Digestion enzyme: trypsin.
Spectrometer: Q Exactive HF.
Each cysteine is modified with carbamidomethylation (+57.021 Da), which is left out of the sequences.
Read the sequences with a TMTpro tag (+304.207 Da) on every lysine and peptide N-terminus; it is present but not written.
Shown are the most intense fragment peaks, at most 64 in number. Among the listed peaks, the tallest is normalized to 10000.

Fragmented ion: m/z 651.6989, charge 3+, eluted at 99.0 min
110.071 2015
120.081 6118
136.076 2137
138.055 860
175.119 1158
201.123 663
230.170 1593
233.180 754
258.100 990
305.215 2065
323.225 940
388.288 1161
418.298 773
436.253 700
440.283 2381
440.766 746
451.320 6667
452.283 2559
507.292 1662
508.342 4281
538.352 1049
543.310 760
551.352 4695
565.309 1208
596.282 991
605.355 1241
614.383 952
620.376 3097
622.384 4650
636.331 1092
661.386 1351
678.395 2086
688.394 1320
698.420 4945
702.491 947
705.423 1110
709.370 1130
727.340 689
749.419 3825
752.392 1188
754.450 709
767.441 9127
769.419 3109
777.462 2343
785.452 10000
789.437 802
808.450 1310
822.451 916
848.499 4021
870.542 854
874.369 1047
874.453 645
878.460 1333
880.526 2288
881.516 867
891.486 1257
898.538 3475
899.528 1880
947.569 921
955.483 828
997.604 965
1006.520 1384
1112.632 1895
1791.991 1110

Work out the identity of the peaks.
| m/z | ion |
|---|---|
| 175.119 | y1 |
| 565.309 | y5 |
| 678.395 | y6 |
| 777.462 | y7 |
| 848.499 | y8 |
| 947.569 | y9 |
| 436.253 | b1 |
| 507.292 | b2 |
| 620.376 | b3 |
| 749.419 | b4 |
| 878.460 | b5 |
| 1006.520 | b6 |
| 136.076 | imm. Y |
| 305.215 | intact tag |

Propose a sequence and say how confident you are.
MAIEEQVAVIYAGVR
How sure: 99%

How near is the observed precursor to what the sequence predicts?
The expected m/z is 651.6981, making the error +1.2 ppm.

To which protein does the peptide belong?
ATP synthase F(1) complex subunit alpha, mitochondrial (Atp5f1a, P15999), residues 479 to 493 (other genes whose proteins hold it: 1).

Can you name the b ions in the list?
b1, b2, b3, b4, b5 and b6.

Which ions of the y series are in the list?
y1, y5, y6, y7, y8 and y9.